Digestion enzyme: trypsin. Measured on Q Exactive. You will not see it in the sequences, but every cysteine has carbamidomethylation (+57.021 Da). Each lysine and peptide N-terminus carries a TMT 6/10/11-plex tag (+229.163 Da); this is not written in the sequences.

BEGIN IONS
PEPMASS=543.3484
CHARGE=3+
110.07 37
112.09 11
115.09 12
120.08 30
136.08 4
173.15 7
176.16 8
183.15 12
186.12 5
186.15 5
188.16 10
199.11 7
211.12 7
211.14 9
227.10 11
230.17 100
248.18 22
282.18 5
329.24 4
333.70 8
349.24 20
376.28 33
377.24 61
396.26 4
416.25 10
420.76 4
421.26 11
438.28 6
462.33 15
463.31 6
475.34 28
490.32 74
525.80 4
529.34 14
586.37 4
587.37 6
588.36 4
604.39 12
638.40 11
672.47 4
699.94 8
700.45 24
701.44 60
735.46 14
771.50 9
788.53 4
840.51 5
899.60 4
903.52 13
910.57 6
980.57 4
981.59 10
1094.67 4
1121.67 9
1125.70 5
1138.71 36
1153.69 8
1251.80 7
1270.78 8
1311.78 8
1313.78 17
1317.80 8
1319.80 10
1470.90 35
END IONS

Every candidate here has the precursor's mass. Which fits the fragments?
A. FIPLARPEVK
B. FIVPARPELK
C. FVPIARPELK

It is A, FIPLARPEVK. Matched ions (b and y): 12 for A, 5 for B and 3 for C.

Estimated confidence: 99%
Peaks accounted for: 230.17 [whole tag]; 490.32 [b2]; 377.24 [b1]; 701.44 [y4]; 1138.71 [y8]; 376.28 [y1]; 120.08 [Imm-F]; 475.34 [y2]; 700.45 [b4]; 349.24 [a1]; 462.33 [a2]; 604.39 [y3]; 183.15 [int IP-CO]; 227.10 [int PE]; 112.09 [Imm-R-NH3]; 211.14 [int IP]; 771.50 [b5]; 1153.69 [b8]; 199.11 [int PE-CO]; 1251.80 [y9]; 587.37 [b3]; 910.57 [b6-NH3]; 438.28 [int PLAR]; 840.51 [y5-NH3]; 1125.70 [a8]; 282.18 [int PLA]; 420.76 [y5-NH3++]; 586.37 [y3-H2O]; 672.47 [a4]